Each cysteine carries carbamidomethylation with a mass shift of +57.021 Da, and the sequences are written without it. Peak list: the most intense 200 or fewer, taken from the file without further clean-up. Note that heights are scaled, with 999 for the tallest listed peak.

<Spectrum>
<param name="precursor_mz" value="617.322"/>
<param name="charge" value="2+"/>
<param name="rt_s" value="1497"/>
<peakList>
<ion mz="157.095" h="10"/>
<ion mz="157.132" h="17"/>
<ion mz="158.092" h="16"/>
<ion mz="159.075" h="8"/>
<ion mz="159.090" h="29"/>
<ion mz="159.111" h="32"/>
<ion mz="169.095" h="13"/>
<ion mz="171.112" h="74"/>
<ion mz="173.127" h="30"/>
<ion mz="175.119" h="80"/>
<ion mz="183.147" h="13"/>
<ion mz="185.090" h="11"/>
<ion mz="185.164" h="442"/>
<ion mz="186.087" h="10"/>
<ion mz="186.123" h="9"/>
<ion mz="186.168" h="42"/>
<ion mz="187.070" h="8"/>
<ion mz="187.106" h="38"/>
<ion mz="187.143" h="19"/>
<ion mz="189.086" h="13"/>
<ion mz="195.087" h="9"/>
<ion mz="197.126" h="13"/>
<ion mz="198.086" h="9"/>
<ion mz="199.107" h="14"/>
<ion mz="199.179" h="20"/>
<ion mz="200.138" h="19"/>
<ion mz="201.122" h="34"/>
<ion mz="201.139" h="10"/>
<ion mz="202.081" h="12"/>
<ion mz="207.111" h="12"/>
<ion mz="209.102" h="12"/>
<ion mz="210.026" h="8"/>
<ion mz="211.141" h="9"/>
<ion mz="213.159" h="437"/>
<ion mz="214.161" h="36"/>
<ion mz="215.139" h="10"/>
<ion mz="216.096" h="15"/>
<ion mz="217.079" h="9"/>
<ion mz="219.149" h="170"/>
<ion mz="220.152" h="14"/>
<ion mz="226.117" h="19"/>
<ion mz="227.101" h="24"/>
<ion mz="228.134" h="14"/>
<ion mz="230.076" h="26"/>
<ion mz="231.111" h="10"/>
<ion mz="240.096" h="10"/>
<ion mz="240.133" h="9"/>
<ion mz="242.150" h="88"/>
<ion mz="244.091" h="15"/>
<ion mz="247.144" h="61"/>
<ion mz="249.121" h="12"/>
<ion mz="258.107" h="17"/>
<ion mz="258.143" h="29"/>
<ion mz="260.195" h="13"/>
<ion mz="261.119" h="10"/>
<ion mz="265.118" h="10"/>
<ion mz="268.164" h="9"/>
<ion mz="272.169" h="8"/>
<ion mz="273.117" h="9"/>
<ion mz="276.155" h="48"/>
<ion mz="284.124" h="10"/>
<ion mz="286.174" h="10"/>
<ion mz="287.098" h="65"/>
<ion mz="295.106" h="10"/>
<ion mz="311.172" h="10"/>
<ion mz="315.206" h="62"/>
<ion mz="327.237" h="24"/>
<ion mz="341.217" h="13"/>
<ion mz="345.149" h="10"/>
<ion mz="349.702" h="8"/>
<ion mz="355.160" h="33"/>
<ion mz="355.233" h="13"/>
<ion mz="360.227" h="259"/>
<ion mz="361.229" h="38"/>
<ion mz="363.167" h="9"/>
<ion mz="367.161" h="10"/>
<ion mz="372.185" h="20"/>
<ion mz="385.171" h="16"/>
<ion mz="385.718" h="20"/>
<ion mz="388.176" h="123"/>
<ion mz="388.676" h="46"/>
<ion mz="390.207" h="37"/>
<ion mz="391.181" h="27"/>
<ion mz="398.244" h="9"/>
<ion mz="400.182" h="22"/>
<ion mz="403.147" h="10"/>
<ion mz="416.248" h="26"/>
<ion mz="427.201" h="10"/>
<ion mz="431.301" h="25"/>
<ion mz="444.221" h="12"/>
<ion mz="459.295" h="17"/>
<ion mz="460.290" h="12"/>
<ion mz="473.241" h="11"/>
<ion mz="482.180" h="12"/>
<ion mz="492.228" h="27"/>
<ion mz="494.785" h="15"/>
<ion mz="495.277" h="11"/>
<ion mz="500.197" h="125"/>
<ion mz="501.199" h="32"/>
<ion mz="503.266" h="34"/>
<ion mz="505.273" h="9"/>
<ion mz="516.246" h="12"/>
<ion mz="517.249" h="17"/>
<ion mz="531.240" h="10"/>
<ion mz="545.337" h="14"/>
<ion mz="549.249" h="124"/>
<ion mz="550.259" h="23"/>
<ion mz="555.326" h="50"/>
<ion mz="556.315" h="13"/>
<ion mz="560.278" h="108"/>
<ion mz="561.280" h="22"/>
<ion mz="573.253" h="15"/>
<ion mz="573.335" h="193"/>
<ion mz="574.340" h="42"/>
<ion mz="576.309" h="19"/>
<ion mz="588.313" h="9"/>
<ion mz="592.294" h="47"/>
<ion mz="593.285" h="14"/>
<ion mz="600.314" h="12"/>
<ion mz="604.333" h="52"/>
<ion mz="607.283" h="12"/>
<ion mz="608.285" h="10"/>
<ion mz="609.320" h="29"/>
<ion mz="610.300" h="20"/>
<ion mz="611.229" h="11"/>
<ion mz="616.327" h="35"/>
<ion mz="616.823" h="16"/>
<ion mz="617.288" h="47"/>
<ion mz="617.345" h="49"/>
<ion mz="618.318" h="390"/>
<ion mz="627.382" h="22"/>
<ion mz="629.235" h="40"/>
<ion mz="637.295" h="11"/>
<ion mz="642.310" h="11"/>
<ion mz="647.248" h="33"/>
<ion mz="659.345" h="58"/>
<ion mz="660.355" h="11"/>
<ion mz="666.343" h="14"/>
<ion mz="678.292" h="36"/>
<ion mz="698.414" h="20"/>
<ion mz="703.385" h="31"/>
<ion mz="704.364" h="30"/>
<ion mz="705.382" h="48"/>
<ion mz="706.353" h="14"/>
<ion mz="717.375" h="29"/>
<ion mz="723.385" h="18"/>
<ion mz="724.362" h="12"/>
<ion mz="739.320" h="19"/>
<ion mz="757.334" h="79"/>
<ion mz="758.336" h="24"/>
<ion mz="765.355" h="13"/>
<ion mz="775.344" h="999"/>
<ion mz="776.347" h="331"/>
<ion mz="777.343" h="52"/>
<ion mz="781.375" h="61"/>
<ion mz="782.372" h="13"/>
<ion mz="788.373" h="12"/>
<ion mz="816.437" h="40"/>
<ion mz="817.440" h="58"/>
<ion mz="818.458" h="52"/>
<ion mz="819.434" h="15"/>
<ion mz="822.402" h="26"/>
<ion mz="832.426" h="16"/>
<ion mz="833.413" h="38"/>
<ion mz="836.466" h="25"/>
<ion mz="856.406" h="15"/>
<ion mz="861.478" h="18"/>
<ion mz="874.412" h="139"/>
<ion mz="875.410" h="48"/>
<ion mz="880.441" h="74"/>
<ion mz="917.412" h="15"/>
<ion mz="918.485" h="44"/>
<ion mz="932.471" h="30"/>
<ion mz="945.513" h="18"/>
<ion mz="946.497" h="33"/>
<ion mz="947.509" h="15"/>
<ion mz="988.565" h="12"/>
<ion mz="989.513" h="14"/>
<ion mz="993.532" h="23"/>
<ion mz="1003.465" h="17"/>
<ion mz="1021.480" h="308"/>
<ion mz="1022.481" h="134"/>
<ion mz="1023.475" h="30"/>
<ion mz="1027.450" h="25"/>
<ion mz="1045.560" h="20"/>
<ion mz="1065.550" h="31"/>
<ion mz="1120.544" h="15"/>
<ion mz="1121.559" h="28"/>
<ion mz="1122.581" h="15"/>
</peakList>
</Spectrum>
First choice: LVFVPEGTDEK - 0.99
Molecular formula: C56H88N12O19; Calculated mass: 1232.6289 Da; Share of listed intensity explained: 54%; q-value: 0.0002; Neutral mass: 1232.629 Da; Order not fixed by the main ion series: E10-K11
Assignments:
| m/z | ion |
|---|---|
| 159.075 | int(GT) |
| 185.164 | a2 |
| 186.168 | a2 iso1 |
| 187.070 | int(EG) |
| 197.126 | int(VP) |
| 199.107 | int(PE-CO) |
| 213.159 | b2 |
| 214.161 | b2 iso1 |
| 219.149 | int(VF-CO) |
| 220.152 | int(VF-CO) iso1 |
| 227.101 | int(PE) |
| 247.144 | int(VF) |
| 258.143 | y2-H2O |
| 276.155 | y2 |
| 284.124 | int(PEG) |
| 360.227 | b3 |
| 361.229 | b3 iso1 |
| 385.171 | int(PEGT) |
| 388.176 | y7++ |
| 388.676 | y7++ iso1 |
| 391.181 | y3 |
| 403.147 | int(EGTD) |
| 431.301 | a4 |
| 459.295 | b4 |
| 473.241 | int(FVPE) |
| 492.228 | y4 |
| 500.197 | int(PEGTD) |
| 501.199 | int(PEGTD) iso1 |
| 531.240 | y5-H2O |
| 549.249 | y5 |
| 629.235 | int(PEGTDE) |
| 678.292 | y6 |
| 757.334 | y7-H2O |
| 758.336 | y7-H2O iso1 |
| 775.344 | y7 |
| 776.347 | y7 iso1 |
| 777.343 | y7 iso2 |
| 856.406 | y8-H2O |
| 874.412 | y8 |
| 875.410 | y8 iso1 |
| 1003.465 | y9-H2O |
| 1021.480 | y9 |
| 1022.481 | y9 iso1 |
| 1120.544 | y10 |

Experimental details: Organism of origin: Nicotiana benthamiana. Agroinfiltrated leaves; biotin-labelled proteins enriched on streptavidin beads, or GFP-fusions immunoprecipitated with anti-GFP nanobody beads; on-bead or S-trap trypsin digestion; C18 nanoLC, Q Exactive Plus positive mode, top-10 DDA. Sample conditions: material: leaf; treatment: biotin labelling; time: 2 h; extract: streptavidin enrichment of biotinylated proteins. The protein sample was treated with trypsin for digestion. Fragmentation mode: HCD.